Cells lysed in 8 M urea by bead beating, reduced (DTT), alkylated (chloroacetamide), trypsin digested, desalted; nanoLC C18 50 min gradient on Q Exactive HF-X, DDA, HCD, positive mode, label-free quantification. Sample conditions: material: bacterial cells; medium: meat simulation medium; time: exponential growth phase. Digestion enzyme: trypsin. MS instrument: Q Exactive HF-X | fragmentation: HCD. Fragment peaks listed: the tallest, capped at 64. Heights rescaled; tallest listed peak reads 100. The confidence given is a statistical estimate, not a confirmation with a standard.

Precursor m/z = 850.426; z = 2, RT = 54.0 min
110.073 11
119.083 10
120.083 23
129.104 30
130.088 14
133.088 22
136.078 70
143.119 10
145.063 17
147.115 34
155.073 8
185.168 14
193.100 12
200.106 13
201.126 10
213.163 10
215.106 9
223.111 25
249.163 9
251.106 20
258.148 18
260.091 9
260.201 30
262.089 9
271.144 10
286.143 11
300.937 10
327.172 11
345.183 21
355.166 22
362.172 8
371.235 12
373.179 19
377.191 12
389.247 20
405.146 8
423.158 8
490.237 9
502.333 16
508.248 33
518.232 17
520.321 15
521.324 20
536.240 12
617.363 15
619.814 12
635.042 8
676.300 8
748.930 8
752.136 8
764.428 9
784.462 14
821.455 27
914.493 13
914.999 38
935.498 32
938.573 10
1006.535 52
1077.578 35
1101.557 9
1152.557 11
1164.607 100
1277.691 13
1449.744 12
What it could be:
1. YSN[Deamidated]GISAANGFDIEIK (0.98)
Monoisotopic mass: 1698.8101 Da
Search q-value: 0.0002
Observed mass: 1698.837 Da
Fragment ions:
110.073 11 n/a
119.083 10 n/a
120.083 23 immonium F
129.104 30 y1-18
130.088 14 y1-17
133.088 22 n/a
136.078 70 immonium Y
143.119 10 n/a
145.063 17 n/a
147.115 34 y1
155.073 8 n/a
185.168 14 n/a
193.100 12 n/a
200.106 13 n/a
201.126 10 internal IS
213.163 10 n/a
215.106 9 n/a
223.111 25 a2
249.163 9 n/a
251.106 20 b2
258.148 18 internal GIS
260.091 9 internal SN[Deamidated]G
260.201 30 y2
262.089 9 n/a
271.144 10 n/a
286.143 11 internal N[Deamidated]GI
300.937 10 n/a
327.172 11 n/a
345.183 21 n/a
355.166 22 n/a
362.172 8 n/a
371.235 12 y3-18
373.179 19 internal SN[Deamidated]GI
377.191 12 n/a
389.247 20 y3
405.146 8 b4-18
423.158 8 b4
490.237 9 n/a
502.333 16 y4
508.248 33 a5
518.232 17 b5-18
520.321 15 n/a
521.324 20 n/a
536.240 12 b5
617.363 15 y5
619.814 12 n/a
635.042 8 n/a
676.300 8 b7-18
748.930 8 n/a
752.136 8 n/a
764.428 9 y6
784.462 14 n/a
821.455 27 y7
914.493 13 n/a
914.999 38 n/a
935.498 32 y8
938.573 10 n/a
1006.535 52 y9
1077.578 35 y10
1101.557 9 n/a
1152.557 11 n/a
1164.607 100 y11
1277.691 13 y12
1449.744 12 y14